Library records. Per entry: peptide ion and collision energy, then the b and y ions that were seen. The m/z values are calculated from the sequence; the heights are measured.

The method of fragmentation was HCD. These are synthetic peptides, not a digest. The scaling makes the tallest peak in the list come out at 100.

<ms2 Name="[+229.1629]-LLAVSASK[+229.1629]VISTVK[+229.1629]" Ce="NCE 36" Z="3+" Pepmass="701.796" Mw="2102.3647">
<mz>343.254 376.276 456.338 475.344 527.375 576.392 614.905 616.921 626.444 660.437 663.424 664.439 695.955 713.476 720.981 739.471 764.497 776.508 784.513 789.006 815.021 824.524 864.555 871.545 875.576 881.066 1228.803 1232.834 1319.866 1327.871 1390.903 1477.935 1577.004</mz>
<intensity>78 49 49 18 51 24 61 13 39 19 76 100 20 17 62 58 23 61 9 41 16 76 14 10 29 89 2 3 8 5 2 7 3</intensity>
<ion>"b1" "y1" "b2" "y2" "b3" "y3" "b8 2+" "y7 2+" "b4" "y8 2+" "y4" "b9 2+" "y9 2+" "b5" "b10 2+" "y10 2+" "b11 2+" "y5" "b6" "y11 2+" "b12 2+" "y12 2+" "b13 2+" "b7" "y6" "y13 2+" "b8" "y7" "y8" "b9" "y9" "y10" "y11"</ion>
</ms2>

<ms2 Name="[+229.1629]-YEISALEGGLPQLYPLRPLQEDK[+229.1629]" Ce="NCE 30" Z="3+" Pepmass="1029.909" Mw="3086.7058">
<mz>376.276 393.234 522.276 635.360 722.392 793.429 906.513 913.522 958.541 1027.086 1035.556 1091.607 1148.149 1149.599 1227.184 1262.683 1283.726 1356.726</mz>
<intensity>100 25 50 50 25 25 25 75 25 50 50 25 25 25 50 50 25 50</intensity>
<ion>"y1" "b1" "b2" "b3" "b4" "b5" "b6" "y13 2+" "y6" "y16 2+" "b7" "y17 2+" "y18 2+" "b9" "y20 2+" "b10" "y21 2+" "b22 2+"</ion>
</ms2>

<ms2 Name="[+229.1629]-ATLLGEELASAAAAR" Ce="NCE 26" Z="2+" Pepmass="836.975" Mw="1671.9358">
<mz>175.119 246.156 301.207 317.193 388.230 402.255 459.267 515.339 546.299 617.337 628.423 685.445 730.421 814.487 859.463 943.530 988.506 1045.527 1056.614 1127.651 1158.611 1214.683 1271.695 1372.743 1427.794 1498.831</mz>
<intensity>43 7 56 9 8 39 7 68 19 17 100 15 32 47 29 32 15 82 15 15 41 7 20 35 8 12</intensity>
<ion>"y1" "y2" "b1" "y3" "y4" "b2" "y5" "b3" "y6" "y7" "b4" "b5" "y8" "b6" "y9" "b7" "y10" "y11" "b8" "b9" "y12" "b10" "y13" "y14" "b13" "b14"</ion>
</ms2>

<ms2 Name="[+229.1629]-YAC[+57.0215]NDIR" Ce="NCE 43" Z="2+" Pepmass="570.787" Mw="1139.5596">
<mz>175.119 288.203 393.234 403.230 464.271 624.301 738.344 748.341 853.371</mz>
<intensity>39 100 17 1 15 7 5 3 19</intensity>
<ion>"y1" "y2" "b1" "y3" "b2" "b3" "b4" "y6" "b5"</ion>
</ms2>

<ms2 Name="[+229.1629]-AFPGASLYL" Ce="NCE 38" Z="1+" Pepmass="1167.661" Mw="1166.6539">
<mz>295.165 301.207 448.276 545.328 602.350 673.387 720.393 760.419 873.503 1036.567</mz>
<intensity>2 100 69 5 17 15 4 18 4 1</intensity>
<ion>"y2" "b1" "b2" "b3" "b4" "b5" "y7" "b6" "b7" "b8"</ion>
</ms2>

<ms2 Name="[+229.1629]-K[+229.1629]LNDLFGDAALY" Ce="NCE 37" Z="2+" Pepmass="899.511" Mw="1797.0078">
<mz>182.081 295.165 587.428 595.371 623.882 681.395 716.914 752.432 808.974 814.555 929.582 1042.666 1189.734 1361.783 1432.820 1503.857</mz>
<intensity>2 2 3 9 5 100 40 18 1 1 10 3 2 6 3 2</intensity>
<ion>"y1" "y2" "b1" "b6 2+" "b7 2+" "b8 2+" "b9 2+" "b10 2+" "b11 2+" "b3" "b4" "b5" "b6" "b8" "b9" "b10"</ion>
</ms2>

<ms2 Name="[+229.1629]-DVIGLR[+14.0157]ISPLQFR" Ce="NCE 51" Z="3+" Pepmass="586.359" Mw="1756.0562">
<mz>175.119 322.187 330.695 345.197 444.266 449.290 450.246 505.832 549.348 557.350 563.330 614.371 654.416 660.383 727.455 747.415 860.499</mz>
<intensity>54 12 1 100 72 13 6 3 10 21 6 41 2 11 8 11 7</intensity>
<ion>"y1" "y2" "y5 2+" "b1" "b2" "b6 2+" "y3" "b7 2+" "b8 2+" "b3" "y4" "b4" "b10 2+" "y5" "b5" "y6" "y7"</ion>
</ms2>

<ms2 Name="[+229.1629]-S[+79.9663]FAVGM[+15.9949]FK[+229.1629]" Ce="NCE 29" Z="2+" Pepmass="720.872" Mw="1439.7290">
<mz>376.276 397.169 523.344 544.237 615.274 714.343 727.401 771.364 826.469 897.507 918.399 1044.575</mz>
<intensity>67 100 42 9 58 83 84 18 30 22 7 30</intensity>
<ion>"y1" "b1" "y2" "b2" "b3" "b4" "y4" "b5" "y5" "y6" "b6" "y7"</ion>
</ms2>

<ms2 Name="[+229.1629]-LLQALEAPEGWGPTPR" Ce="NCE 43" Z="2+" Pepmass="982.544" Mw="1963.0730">
<mz>175.119 272.172 343.254 456.338 470.272 527.294 584.397 655.434 713.373 768.518 770.394 897.561 968.598 996.490 1067.527 1194.693 1196.569 1309.654 1380.691 1508.749 1621.833</mz>
<intensity>8 19 100 51 5 8 60 42 4 21 30 30 15 15 21 2 7 9 9 6 6</intensity>
<ion>"y1" "y2" "b1" "b2" "y4" "y5" "b3" "b4" "y6" "b5" "y7" "b6" "b7" "y9" "y10" "b9" "y11" "y12" "y13" "y14" "y15"</ion>
</ms2>

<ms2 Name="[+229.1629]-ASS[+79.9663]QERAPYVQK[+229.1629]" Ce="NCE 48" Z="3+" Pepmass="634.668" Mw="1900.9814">
<mz>301.207 376.276 388.239 504.334 766.466 863.519 934.556</mz>
<intensity>86 100 34 72 18 25 9</intensity>
<ion>"b1" "y1" "b2" "y2" "y4" "y5" "y6"</ion>
</ms2>